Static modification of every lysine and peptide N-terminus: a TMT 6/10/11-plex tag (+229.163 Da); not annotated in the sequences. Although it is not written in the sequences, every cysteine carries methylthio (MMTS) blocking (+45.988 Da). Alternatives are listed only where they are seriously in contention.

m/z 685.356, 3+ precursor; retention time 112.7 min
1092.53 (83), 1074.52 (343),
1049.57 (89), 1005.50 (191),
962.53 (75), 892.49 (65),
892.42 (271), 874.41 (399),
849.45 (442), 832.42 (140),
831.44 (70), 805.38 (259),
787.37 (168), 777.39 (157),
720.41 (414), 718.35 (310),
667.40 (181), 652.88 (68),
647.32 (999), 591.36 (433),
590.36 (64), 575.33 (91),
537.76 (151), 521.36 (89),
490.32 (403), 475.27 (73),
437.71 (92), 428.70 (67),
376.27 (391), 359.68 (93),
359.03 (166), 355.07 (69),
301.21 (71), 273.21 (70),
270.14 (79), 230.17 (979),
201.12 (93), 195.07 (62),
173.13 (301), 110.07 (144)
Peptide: ASSGDASSLSIEETNK
Confidence: confident
Elemental formula: C79[13C]8H146N20[15N]2O34; Intensity explained: 83%
Peak annotations: 173.13 [internal SL-CO], 201.12 [internal SL], 230.17 [cleaved tag], 273.21 [a1], 301.21 [b1], 376.27 [y1], 475.27 [b3], 490.32 [y2], 591.36 [y3], 647.32 [b5], 718.35 [b6], 720.41 [y4], 777.39 [a7], 787.37 [b7-H2O], 805.38 [b7], 831.44 [y5-H2O], 832.42 [y5-NH3], 849.45 [y5], 874.41 [b8-H2O], 892.42 [b8], 962.53 [y6], 1005.50 [b9], 1049.57 [y7], 1074.52 [b10-H2O], 1092.53 [b10]

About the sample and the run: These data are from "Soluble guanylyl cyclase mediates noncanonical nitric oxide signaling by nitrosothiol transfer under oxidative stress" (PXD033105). Organisms in this study: Mus musculus and Rattus norvegicus. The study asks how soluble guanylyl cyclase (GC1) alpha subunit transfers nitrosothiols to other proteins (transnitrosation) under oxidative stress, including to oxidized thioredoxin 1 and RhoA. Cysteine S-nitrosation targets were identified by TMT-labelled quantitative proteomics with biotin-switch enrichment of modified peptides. The protease used was trypsin. MS used: Q Exactive HF.